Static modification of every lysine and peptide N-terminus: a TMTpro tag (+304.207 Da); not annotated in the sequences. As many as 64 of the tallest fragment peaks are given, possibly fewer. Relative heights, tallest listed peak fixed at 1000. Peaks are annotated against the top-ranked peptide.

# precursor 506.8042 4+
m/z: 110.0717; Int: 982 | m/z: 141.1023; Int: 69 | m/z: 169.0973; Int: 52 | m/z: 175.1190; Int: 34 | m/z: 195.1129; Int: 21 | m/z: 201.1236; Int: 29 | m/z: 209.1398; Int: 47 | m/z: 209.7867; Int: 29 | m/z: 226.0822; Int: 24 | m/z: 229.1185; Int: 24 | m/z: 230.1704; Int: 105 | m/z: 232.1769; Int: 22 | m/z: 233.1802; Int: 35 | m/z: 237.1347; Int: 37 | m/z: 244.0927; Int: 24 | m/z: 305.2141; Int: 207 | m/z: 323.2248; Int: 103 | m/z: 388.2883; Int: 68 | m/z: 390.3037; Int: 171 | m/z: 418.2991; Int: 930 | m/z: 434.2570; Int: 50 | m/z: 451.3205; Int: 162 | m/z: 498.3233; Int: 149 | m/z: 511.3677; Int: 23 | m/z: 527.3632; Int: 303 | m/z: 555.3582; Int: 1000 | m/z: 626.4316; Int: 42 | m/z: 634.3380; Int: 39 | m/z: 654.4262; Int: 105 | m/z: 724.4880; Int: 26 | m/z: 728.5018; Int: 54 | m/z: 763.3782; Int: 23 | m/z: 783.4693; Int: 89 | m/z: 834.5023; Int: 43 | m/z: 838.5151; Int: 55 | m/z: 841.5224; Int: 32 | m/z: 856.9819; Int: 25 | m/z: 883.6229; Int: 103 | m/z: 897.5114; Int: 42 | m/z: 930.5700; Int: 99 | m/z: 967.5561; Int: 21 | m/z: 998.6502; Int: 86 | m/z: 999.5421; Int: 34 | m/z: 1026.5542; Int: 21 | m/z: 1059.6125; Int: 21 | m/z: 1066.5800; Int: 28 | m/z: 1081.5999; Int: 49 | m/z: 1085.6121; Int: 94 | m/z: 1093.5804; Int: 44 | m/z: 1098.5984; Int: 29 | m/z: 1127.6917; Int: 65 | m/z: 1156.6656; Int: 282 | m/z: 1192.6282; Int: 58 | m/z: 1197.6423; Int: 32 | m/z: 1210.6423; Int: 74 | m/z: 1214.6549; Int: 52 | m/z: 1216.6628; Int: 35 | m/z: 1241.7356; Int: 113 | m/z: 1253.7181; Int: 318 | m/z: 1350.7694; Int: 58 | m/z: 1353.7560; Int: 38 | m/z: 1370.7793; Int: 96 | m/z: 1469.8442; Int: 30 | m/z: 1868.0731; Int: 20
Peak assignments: {"451.3205": "y1", "883.6229": "y2", "998.6502": "y3", "1127.6917": "y4", "1241.7356": "y5", "1370.7793": "y6", "1469.8442": "y7", "418.2991": "b1", "555.3582": "b2", "654.4262": "b3", "783.4693": "b4", "897.5114": "b5", "1026.5542": "b6", "1353.7560": "y6-NH3", "390.3037": "a1", "527.3632": "a2", "626.4316": "a3", "201.1236": "int(VE-CO)", "209.1398": "int(HV-CO)", "226.0822": "int(EN-H2O)", "229.1185": "int(VE)", "237.1347": "int(HV)", "244.0927": "int(EN)", "110.0717": "imm(H)", "305.2141": "intact tag"}
Top hit: LHVENEDKK
Conf.: 0.99
Calculated monoisotopic mass: 2023.1884 Da
Share of listed intensity explained: 66%
Source protein: Coatomer subunit delta (ARCN1, P48444)
Position in protein: 315-323
Protein's organism: Homo sapiens

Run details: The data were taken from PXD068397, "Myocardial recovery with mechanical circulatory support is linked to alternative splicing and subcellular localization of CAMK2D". The sample was obtained from Homo sapiens. Digestion: trypsin. MS used: Q Exactive HF-X. Charge deconvolution was applied to those fragments whose charge was readable.